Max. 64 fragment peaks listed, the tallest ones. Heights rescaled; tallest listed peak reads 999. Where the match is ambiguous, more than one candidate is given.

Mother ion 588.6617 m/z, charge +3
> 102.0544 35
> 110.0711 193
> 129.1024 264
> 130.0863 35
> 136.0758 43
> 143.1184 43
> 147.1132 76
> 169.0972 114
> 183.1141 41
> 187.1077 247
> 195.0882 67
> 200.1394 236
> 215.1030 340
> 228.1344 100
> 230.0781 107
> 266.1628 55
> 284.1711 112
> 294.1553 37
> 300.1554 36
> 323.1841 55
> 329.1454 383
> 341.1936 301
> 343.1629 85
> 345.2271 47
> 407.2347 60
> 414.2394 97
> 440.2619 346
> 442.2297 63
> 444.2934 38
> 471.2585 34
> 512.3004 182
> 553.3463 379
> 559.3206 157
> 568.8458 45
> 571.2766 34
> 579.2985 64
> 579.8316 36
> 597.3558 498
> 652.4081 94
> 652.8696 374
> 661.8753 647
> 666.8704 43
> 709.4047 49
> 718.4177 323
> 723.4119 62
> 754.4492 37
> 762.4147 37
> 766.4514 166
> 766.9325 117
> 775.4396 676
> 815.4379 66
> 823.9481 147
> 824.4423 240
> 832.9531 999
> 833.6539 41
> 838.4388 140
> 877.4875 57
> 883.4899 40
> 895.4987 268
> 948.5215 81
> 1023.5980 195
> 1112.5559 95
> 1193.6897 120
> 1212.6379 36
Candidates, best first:
* VDNLEGLKENVIVGHK (0.99)
PTMs: none
Formula: C77H130N22O25
Monoisotopic mass: 1762.9577 Da
Precursor mass error: +3.1 ppm
Cleavages seen: 15 of 15
Observed mass: 1762.963 Da
Ions assigned: 102.0544: immonium E, 110.0711: immonium H, 129.1024: y1-H2O, 130.0863: y1-NH3, 147.1132: y1, 187.1077: a2, 195.0882: internal GH, 200.1394: internal NL-CO, 215.1030: b2, 228.1344: internal NL, 230.0781: internal DN, 266.1628: y2-H2O, 284.1711: y2, 294.1553: internal VGH, 300.1554: internal LEG, 323.1841: y3-H2O, 329.1454: b3, 341.1936: y3, 343.1629: internal DNL, 440.2619: y4, 442.2297: b4, 471.2585: internal KENV, 512.3004: y9++, 553.3463: y5, 568.8458: y10++, 571.2766: b5, 597.3558: y11++, 652.4081: y6, 652.8696: y12-H2O++, 661.8753: y12++, 709.4047: y13-H2O++, 718.4177: y13++, 766.4514: y7, 766.9325: y14-NH3++, 775.4396: y14++, 823.9481: y15-H2O++, 824.4423: y15-NH3++, 832.9531: y15++, 877.4875: y8-H2O, 895.4987: y8, 1023.5980: y9, 1112.5559: b10, 1193.6897: y11

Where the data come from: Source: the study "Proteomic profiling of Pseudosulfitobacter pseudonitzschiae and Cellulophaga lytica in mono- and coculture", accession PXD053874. Species listed for the study: Cellulophaga lytica and Pseudosulfitobacter pseudonitzschiae. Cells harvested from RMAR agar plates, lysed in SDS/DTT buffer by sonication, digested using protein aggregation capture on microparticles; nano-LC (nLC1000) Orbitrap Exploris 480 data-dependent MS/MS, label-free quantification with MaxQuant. The sample: material: cells from agar colonies; medium: RMAR agar (1.2% agar). Enzyme: trypsin. Setup: Orbitrap Exploris 480, HCD.